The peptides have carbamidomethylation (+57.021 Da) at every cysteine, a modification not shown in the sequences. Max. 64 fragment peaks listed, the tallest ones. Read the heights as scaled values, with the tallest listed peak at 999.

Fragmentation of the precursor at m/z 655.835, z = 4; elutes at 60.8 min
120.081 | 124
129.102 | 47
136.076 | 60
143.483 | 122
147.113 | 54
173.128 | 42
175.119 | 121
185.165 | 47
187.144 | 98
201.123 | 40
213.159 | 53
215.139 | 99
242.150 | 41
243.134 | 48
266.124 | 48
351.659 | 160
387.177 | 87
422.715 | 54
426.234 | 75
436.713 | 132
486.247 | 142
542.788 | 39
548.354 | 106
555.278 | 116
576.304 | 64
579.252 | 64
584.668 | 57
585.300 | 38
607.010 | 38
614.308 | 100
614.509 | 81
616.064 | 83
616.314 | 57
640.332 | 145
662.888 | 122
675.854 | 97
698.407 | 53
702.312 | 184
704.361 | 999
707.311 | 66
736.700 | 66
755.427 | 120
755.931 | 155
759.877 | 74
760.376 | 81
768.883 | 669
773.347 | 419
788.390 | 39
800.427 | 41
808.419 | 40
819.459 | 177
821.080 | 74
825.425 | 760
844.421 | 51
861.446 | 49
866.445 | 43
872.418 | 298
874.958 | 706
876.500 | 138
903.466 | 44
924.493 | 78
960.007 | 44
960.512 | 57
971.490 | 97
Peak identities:
mz,ion
704.36,y12++
825.43,y14++
874.96,y15++
768.88,y13++
773.35,b7+
872.42,b8+
702.31,b6+
640.33,y10++
175.12,y1+
555.28,b5+
215.14,LE-CO internal
971.49,b9+
675.85,y11++
760.38,y13-NH3++
924.49,y16++
426.23,b4+
759.88,y13-H2O++
576.30,y9++
136.08,imm Y
960.51,y17++ 13C
213.16,VL internal
844.42,a8+
243.13,LE internal
185.17,VL-CO internal
960.01,y17++
866.45,y15-NH3++
173.13,SI-CO internal
242.15,IQ internal
808.42,b8-CH4SO+
201.12,SI internal
Putative peptide: [Delta:H(2)C(2)]-ASIQEM[Oxidation]AVVLEGAQCIIGYRVDR [65%]
Measured neutral mass: 2619.311 Da

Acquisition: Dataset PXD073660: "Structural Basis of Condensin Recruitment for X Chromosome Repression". Taxon: Caenorhabditis elegans. Experimental condition: treatment: BS3 cross-linking; dose: 0.5 mM BS3; extract: in-gel trypsin digest of cross-linked bands. The enzyme used for digestion was trypsin. Acquisition was done on Orbitrap Ascend.